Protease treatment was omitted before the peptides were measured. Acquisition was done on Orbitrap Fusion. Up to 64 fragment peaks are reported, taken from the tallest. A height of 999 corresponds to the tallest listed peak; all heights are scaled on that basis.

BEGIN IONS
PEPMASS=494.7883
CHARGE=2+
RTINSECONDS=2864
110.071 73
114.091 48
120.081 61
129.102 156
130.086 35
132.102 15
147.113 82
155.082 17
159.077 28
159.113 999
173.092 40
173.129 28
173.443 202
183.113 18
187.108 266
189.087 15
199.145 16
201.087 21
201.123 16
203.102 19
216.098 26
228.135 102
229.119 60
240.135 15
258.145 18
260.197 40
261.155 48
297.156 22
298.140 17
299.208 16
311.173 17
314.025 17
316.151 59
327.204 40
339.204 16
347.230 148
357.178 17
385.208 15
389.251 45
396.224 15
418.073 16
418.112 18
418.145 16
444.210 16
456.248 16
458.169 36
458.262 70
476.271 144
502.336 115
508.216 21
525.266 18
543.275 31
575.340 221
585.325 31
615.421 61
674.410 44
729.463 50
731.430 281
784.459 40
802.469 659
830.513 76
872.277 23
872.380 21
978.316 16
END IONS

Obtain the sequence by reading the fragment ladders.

The precursor, m/z 494.7883 with charge state 2+, has neutral mass 987.562 Da.

y-ion ladder, read starting at the C-terminus, from H2O plus a proton (19.018):
y1 147.113: +128.095 = K
y2 260.197: +113.084 = L/I
y3 347.230: +87.033 = S
y4 476.271: +129.041 = E
y5 575.340: +99.069 = V
y6 674.410: +99.070 = V
y7 731.430: +57.020 = G
y8 802.469: +71.039 = A
Delta mass, final y ion to intact peptide (MH+): 186.10 = tentatively S + V, order unknown

b series (read from the N-terminus; start 1.007, a proton):
b2 187.108: +186.101 = tentatively S + V, order unknown
b3 258.145: +71.037 = A

The steps fix <gap 186.101>AGVVESLK, where a mass stands for residues that they leave open. L stands for leucine or isoleucine, which have the same mass.

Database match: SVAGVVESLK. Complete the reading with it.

SV weighs 186.100, for the gap of 186.101.
Whole peptide: calculated 987.560 Da, measured 987.562.

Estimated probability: 99%
Peak annotations: y(1)-H2O at 129.102; y(1)-NH3 at 130.086; y(1) at 147.113; a(2) at 159.113; int SL-CO at 173.129; int SL-H2O at 183.113; b(2) at 187.108; int VV at 199.145; int SL at 201.123; int VAG at 228.135; int VE at 229.119; b(3)-H2O at 240.135; b(3) at 258.145; y(2) at 260.197; b(4)-H2O at 297.156; int VES-H2O at 298.140; int VES at 316.151; int VAGV at 327.204; y(3) at 347.230; int GVVE at 385.208; b(5)-H2O at 396.224; y(4)-H2O at 458.262; y(4) at 476.271; y(5) at 575.340; y(6) at 674.410; y(7) at 731.430; y(8)-H2O at 784.459; y(8) at 802.469